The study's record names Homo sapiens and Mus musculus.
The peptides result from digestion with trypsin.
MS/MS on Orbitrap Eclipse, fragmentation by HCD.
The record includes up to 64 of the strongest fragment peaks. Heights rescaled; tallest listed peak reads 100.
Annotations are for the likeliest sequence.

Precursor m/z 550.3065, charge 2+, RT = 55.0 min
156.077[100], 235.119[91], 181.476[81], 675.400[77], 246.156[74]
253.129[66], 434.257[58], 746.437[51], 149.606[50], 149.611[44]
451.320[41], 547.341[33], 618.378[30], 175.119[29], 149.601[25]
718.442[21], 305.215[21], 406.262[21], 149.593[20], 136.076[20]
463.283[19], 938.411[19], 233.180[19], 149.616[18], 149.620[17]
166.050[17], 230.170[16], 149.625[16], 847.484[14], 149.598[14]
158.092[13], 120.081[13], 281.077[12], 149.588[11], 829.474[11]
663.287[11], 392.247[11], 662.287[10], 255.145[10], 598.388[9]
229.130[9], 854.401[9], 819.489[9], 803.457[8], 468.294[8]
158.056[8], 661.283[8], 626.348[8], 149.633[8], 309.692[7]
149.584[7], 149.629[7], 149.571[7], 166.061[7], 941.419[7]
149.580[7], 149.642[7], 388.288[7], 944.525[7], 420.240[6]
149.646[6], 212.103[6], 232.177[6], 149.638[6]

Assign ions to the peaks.
  156.08 y1 +H
  253.13 y2 +P
  434.26 b1 +(tmtpro)-E
  547.34 b2 +I
  618.38 b3 +A
  675.40 b4 +G
  746.44 b5 +A
  847.48 b6 +T
  235.12 y2-H2O
  829.47 b6-H2O
  406.26 a1
  718.44 a5
  819.49 a6
  305.22 whole tag

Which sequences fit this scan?
(tmtpro)-EIAGATPH - 99%

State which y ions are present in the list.
y1 and y2.